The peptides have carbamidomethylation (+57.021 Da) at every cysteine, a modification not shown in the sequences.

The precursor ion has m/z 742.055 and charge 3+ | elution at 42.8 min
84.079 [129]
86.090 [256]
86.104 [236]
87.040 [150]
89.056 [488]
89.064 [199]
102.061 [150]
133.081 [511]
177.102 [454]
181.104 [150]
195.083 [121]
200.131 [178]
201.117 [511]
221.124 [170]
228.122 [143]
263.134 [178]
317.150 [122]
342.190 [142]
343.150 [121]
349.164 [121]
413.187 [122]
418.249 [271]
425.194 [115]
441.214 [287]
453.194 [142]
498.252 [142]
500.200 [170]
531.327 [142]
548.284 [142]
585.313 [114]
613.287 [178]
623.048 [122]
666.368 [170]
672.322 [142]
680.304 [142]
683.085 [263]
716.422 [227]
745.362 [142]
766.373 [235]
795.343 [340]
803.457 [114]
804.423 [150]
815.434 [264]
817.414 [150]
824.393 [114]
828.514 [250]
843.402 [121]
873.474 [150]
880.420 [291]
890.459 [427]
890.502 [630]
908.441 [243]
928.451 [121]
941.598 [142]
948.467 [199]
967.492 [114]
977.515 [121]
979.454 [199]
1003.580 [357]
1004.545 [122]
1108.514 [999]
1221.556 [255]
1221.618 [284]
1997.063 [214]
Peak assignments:
* 418.249 = y4
* 531.327 = y5 +I
* 716.422 = y7 +NA
* 803.457 = y8 +S
* 890.502 = y9 +S
* 1003.580 = y10 +L
* 343.150 = b3 +DLN
* 795.343 = b7
* 908.441 = b8 +I
* 979.454 = b9 +A
* 1108.514 = b10 +E
* 1221.618 = b11 +I
* 873.474 = y9-NH3
* 890.459 = b8-H2O
* 201.117 = a2
* 84.079 = imm K-NH3
Top hit: DLNLSN(deam)HIAEILSSNAISALK
Match confidence: more likely than not, 80%
Runners-up: DLN(deam)LSNHIAEILSSNAISALK (less likely, 5%)
Measured neutral mass: 2223.143 Da

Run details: The sample: organism: Helicobacter pylori. The enzyme used for digestion was trypsin.